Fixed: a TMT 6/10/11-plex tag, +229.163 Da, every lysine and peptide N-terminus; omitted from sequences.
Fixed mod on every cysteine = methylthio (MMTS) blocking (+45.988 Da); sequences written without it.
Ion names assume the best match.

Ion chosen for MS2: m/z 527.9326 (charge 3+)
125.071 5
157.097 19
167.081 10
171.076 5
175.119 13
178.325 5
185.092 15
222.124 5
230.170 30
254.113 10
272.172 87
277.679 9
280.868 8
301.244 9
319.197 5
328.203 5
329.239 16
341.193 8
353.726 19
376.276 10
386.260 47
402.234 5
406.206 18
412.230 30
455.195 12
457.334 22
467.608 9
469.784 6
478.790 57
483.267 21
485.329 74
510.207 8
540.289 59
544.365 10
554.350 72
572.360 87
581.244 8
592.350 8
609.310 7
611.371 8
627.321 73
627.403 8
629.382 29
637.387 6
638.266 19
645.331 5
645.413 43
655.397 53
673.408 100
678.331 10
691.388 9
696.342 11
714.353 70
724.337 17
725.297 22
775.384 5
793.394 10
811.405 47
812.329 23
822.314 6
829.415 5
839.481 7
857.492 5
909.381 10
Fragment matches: 175.119 = y1 +R; 272.172 = y2 +P; 510.207 = y4 +AS(ph); 581.244 = y5 +A; 638.266 = y6 +G; 725.297 = y7 +S; 812.329 = y8 +S; 909.381 = y9 +P; 455.195 = y9++; 329.239 = b1 +V; 386.260 = b2 +G; 485.329 = b3 +V; 572.360 = b4 +S; 673.408 = b5 +T; 857.492 = b7 +PS; 341.193 = y3-H3PO4; 412.230 = y4-H3PO4; 483.267 = y5-H3PO4; 540.289 = y6-H3PO4; 627.321 = y7-H3PO4; 714.353 = y8-H3PO4; 811.405 = y9-H3PO4; 406.206 = y9-H3PO4++; 554.350 = b4-H2O; 655.397 = b5-H2O; 839.481 = b7-H2O; 301.244 = a1; 457.334 = a3; 544.365 = a4; 645.413 = a5; 157.097 = int(GV); 167.081 = int(PS-H2O); 185.092 = int(PS); 230.170 = whole tag
Candidate sequences:
1) VGVSTPSSGAAS(ph)PR: 99%
Monoisotopic mass: 1580.7762 Da
Precursor mass error: -0.2 ppm
Matched intensity: 79%
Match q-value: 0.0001
Source protein: SLAIN motif-containing protein 2 (Slain2, Q8CI08)

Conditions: Species sampled: Mus musculus. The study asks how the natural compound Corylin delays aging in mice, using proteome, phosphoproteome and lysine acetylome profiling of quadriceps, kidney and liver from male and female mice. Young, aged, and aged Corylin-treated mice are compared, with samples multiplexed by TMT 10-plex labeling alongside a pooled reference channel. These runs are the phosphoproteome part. Experimental condition: strain: C57BL/6J; material: quadriceps muscle; extract: TiO2 phosphopeptide enrichment (acetyl-lysine flow-through); sex: male; mixed groups: young, aged, aged + Corylin, pooled reference. Proteins were cut into peptides with trypsin. MS/MS acquired on Orbitrap Fusion Lumos.